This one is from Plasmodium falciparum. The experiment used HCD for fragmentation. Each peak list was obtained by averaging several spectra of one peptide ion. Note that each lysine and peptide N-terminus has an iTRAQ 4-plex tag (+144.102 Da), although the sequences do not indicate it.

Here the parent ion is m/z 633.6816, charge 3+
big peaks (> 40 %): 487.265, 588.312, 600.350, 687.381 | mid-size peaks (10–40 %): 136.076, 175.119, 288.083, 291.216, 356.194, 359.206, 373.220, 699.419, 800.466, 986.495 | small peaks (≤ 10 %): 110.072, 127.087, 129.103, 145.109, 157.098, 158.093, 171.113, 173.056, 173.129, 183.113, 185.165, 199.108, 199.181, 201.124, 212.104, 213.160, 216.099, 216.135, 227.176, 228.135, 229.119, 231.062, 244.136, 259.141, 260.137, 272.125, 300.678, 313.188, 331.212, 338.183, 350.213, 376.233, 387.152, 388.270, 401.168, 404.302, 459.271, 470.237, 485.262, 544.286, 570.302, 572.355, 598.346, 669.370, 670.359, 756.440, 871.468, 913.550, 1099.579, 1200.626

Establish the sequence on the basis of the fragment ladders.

Given a precursor m/z of 633.6816 and a charge of 3+, the neutral mass equals 1898.023 Da.

y series | from C-terminus | start H2O + H+ (19.018):
y1 175.119: +156.101 = R
y3 373.220: +198.101 = possibly P + T (order not shown)
y5 588.312: +215.092 = possibly N + T, or Q + S (order not shown)
y6 687.381: +99.069 = V
y7 800.466: +113.085 = L/I
y8 913.550: +113.084 = L/I
y 1200.626: +287.076 = a gap, left open
The last y ion falls 698.40 short of MH+, which corresponds to a gap, left open

For the b series, read from the N-terminus and start from a proton (1.007):
b1 260.137: +259.130 = D with the terminal +144.10
b2 359.206: +99.069 = V
b3 487.265: +128.059 = Q
b4 600.350: +113.085 = L/I
b5 699.419: +99.069 = V
b6 756.440: +57.021 = G
b7 871.468: +115.028 = D
b8 986.495: +115.027 = D
b9 1099.579: +113.084 = L/I

What the steps support is DVQLVGDDLLV[gap 215.092][gap 198.101]R; they leave the rest open. I and L are not distinguished.

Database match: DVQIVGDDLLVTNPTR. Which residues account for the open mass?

The gap of 215.092 is TN, calculated 215.091.
The gap of 198.101 is PT, calculated 198.100.
The peptide's calculated mass is 1898.023 Da.

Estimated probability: 99%
Ion assignments: [(129.103, "internal VG-CO"), (145.109, "intact tag"), (157.098, "internal VG"), (158.093, "y1-NH3"), (171.113, "internal PT-CO"), (173.056, "internal GD"), (173.129, "internal VT-CO"), (175.119, "y1"), (183.113, "internal VT-H2O"), (185.165, "internal IV-CO"), (199.108, "internal PT"), (199.181, "internal LL-CO"), (201.124, "internal VT"), (212.104, "internal NP"), (213.160, "internal IV"), (216.099, "internal TN"), (227.176, "internal LL"), (228.135, "internal VQ"), (229.119, "internal DL"), (231.062, "internal DD"), (244.136, "y4²⁺"), (259.141, "y2-NH3"), (260.137, "b1"), (272.125, "internal VGD"), (288.083, "internal GDD"), (331.212, "a2"), (356.194, "y3-NH3"), (359.206, "b2"), (373.220, "y3"), (387.152, "internal VGDD"), (401.168, "internal GDDL"), (459.271, "a3"), (470.237, "b3-NH3"), (487.265, "b3"), (570.302, "y5-H2O"), (572.355, "a4"), (588.312, "y5"), (600.350, "b4"), (669.370, "y6-H2O"), (670.359, "y6-NH3"), (687.381, "y6"), (699.419, "b5"), (756.440, "b6"), (800.466, "y7"), (871.468, "b7"), (913.550, "y8"), (986.495, "b8"), (1099.579, "b9"), (1200.626, "y11")]